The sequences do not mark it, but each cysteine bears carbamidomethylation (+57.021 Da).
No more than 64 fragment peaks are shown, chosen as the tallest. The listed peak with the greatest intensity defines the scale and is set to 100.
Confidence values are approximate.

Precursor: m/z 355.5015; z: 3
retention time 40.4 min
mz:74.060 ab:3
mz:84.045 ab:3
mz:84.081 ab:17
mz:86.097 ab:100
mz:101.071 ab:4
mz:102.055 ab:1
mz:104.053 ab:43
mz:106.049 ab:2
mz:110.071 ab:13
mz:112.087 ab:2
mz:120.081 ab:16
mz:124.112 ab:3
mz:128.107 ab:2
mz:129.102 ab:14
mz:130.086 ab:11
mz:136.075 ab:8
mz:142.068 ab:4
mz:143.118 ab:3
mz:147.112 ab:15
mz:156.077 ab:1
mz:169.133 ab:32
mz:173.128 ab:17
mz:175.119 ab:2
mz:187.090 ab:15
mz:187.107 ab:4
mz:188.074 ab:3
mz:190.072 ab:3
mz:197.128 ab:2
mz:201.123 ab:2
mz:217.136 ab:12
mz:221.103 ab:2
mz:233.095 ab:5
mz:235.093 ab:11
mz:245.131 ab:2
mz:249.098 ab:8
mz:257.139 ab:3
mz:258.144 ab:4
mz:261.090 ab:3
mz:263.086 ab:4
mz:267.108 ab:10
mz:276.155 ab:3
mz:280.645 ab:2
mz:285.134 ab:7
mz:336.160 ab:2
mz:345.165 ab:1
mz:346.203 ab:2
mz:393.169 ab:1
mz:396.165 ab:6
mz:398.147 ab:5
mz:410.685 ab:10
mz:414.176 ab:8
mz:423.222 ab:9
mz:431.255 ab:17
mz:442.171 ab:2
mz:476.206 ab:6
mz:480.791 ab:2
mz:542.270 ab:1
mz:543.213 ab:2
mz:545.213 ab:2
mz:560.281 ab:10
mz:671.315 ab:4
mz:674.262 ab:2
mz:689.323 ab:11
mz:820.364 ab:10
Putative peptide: LMMEHFEK (99%)
Modified residues: none | Molecular formula: C47H73N11O13S2 | Error: -0.4 ppm | Matched intensity: 74% | Taxon: Homo sapiens | Stretches of unproven order: none
Annotation: 86.10 [immonium L/I], 104.05 [immonium M], 84.08 [immonium K-NH3], 120.08 [immonium F], 147.11 [y1], 129.10 [y1-H2O], 110.07 [immonium H], 217.14 [a2], 689.32 [y5], 130.09 [y1-NH3], 235.09 [int MM-CO], 410.69 [y6++], 267.11 [int EH], 560.28 [y4], 820.36 [y6], 423.22 [y3], 249.10 [int EH-H2O], 414.18 [int EHF], 285.13 [int HF], 476.21 [y7++], 396.17 [int EHF-H2O], 398.15 [int MEH], 233.10 [int ME-CO], 258.14 [y2-H2O], 263.09 [int MM], 671.32 [y5-H2O], 84.05 [immonium E-H2O], 276.16 [y2], 74.06 [y1++], 257.14 [int HF-CO], 261.09 [int ME], 280.65 [y4++], 336.16 [y5-H2O++], 545.21 [int MEHF], 245.13 [b2], 542.27 [y4-H2O], 102.06 [immonium E], 345.17 [y5++]

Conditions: The origin of the sample is Homo sapiens. Sample conditions: strain: K562; treatment: none (nuclear proteome); extract: nuclear extract, FASP digest; method: label-free, SAX fractionation; fraction: SAX pH 6. The proteins underwent trypsin digestion. Fragmented using HCD.